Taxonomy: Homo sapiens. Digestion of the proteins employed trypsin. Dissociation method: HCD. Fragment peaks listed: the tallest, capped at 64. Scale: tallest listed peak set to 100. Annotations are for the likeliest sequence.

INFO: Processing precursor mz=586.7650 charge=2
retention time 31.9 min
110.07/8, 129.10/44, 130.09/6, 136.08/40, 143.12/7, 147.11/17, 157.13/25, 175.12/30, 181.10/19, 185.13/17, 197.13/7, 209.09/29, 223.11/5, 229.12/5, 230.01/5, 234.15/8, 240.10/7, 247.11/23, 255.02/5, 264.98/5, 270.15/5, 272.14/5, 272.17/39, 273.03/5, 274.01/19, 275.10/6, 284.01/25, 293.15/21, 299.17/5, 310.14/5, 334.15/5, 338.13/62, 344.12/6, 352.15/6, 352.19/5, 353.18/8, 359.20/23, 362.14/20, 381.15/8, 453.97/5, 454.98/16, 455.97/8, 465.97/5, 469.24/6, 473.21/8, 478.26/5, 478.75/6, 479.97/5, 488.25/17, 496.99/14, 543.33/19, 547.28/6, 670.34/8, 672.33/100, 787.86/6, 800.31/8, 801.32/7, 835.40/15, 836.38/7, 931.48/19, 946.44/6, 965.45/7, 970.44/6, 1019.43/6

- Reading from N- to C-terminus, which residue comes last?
  Arginine, i.e. R.

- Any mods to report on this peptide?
  Yes, this peptide has cyclisation to pyroglutamate on the N-terminus.

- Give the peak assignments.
  175.12: y1+ +R
272.17: y2+ +P
359.20: y3+ +S
488.25: y4+ +E
293.15: y5++ +P
672.33: y6+ +S
835.40: y7+ +Y
209.09: b2+ +[Gln->pyro-Glu]-QP
338.13: b3+ +E
181.10: a2+
310.14: a3+
136.08: imm. Y

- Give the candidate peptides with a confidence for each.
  {"[Gln->pyro-Glu]-QPEYSPESPR": "99%"}

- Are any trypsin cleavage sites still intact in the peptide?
  Missed sites: 0.

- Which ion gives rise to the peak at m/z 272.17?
  The ion y2+ gives the peak at m/z 272.17; it corresponds to the last 2 residues (PR), charge 1+.